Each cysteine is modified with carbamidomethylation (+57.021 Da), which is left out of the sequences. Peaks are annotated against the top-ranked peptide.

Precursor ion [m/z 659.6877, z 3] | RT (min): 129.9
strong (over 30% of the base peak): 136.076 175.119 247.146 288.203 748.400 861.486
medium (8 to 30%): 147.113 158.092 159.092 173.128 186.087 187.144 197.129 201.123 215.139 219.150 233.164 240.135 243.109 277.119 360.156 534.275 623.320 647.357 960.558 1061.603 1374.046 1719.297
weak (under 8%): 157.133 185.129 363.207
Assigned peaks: 175.119 = y1 +R; 288.203 = y2 +I; 534.275 = y4 +MD; 647.357 = y5 +I; 748.400 = y6 +T; 861.486 = y7 +L; 960.558 = y8 +V; 1061.603 = y9 +T; 186.087 = b2 +NA; 243.109 = b3 +G; 623.320 = b7-NH3; 158.092 = a2; 173.128 = int(TV-CO); 187.144 = int(LT-CO); 197.129 = int(LT-H2O); 201.123 = int(TV); 215.139 = int(LT); 277.119 = int(FE); 360.156 = int(IMD)
Top candidate: NAGNAVLFETVLTIMDIR
Probability: 99%
Modifications: none
Chemical formula: C87H145N23O27S
Explained intensity: 73%
Bond coverage: 10 of 17
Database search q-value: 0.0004
Observed mass: 1976.041 Da

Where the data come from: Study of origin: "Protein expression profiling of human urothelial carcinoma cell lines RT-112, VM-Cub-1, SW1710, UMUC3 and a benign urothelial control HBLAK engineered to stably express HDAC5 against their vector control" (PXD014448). This sample is of Homo sapiens origin. The study examines how stable lentiviral overexpression of HDAC5 changes the proteome of four urothelial carcinoma cell lines (RT112, VM-Cub-1, SW1710, UM-UC-3), each compared with its vector-only control. A benign immortalized urothelial cell line (HBLAK) with vector only was included as a non-cancerous reference. Cells lysed in urea/thiourea/CHAPS buffer, proteins stacked in acrylamide gel, in-gel trypsin digestion; label-free LC-MS on Ultimate 3000 RSLC with 2 h gradient and Q Exactive Plus, data-dependent top10; MaxQuant LFQ. The sample: strain: VM-CUB-1; material: cultured cells; genotype: HDAC5 overexpression (lentiviral); health: urothelial carcinoma; medium: DMEM GlutaMAX with 10% fetal calf serum. Digestion enzyme: trypsin. Acquired with HCD fragmentation.